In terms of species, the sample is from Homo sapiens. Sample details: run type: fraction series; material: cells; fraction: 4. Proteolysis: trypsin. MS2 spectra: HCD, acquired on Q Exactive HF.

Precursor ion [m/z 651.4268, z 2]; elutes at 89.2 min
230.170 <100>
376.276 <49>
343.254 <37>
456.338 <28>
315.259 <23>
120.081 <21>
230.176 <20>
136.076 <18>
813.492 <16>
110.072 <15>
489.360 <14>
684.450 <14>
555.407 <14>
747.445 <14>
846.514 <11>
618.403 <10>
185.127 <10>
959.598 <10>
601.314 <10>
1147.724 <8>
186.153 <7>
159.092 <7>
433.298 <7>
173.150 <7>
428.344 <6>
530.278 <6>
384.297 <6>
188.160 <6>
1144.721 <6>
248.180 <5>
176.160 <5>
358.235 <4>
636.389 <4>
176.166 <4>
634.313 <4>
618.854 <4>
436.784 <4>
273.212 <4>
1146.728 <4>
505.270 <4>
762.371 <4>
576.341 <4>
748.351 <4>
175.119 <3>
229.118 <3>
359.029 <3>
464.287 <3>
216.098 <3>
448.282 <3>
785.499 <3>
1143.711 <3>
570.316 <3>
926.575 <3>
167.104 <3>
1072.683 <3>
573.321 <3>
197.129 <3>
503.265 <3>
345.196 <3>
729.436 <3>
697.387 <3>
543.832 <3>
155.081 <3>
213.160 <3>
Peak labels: 376.276 = y1 +K[+229.1629]; 489.360 = y2 +I; 618.403 = y3 +E; 747.445 = y4 +E; 846.514 = y5 +V; 959.598 = y6 +L; 343.254 = b1 +[+229.1629]-L; 456.338 = b2 +L; 555.407 = b3 +V; 684.450 = b4 +E; 813.492 = b5 +E; 926.575 = b6 +I; 729.436 = y4-H2O; 315.259 = a1; 428.344 = a2; 785.499 = a5; 213.160 = LV internal; 229.118 = VE internal; 230.170 = cleaved tag
Peptide call: [+229.1629]-LLVEEIK[+229.1629]
P(correct): 60%
Alternative assignments: [+229.1629]-LLVEELK[+229.1629] (confidence 40%)